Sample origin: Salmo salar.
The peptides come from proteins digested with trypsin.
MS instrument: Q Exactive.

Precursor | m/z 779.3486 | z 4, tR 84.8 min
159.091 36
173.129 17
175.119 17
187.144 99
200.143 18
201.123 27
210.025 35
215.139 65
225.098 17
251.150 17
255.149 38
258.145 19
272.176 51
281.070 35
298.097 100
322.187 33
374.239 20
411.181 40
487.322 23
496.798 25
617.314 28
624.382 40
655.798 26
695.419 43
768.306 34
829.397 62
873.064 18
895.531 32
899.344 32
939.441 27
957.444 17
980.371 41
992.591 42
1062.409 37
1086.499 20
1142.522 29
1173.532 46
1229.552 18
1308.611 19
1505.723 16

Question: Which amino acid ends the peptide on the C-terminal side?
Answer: Lysine (K)

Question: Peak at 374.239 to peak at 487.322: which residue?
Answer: The spacing comes out at 113.083. That corresponds to leucine or isoleucine (L/I), residue mass 113.084.

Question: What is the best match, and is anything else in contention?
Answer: C[Carbamidomethyl]HLENNMYTMSHYYDYPSIAHLVQK
Est. probability: 90%
Also possible: none

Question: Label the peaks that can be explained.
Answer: 298.10 (b2), 695.42 (y6), 992.59 (y9), 980.37 (b15++), 411.18 (b3), 624.38 (y5), 1062.41 (b8), 768.31 (b6), 322.19 (IAH internal), 899.34 (b7), 895.53 (y8), 496.80 (y9++), 487.32 (y4), 374.24 (y3), 258.15 (y2-NH3)

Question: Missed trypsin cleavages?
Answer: No site was missed.

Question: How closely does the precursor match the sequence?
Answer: theoretical_mz=779.3531; error=-5.8 ppm.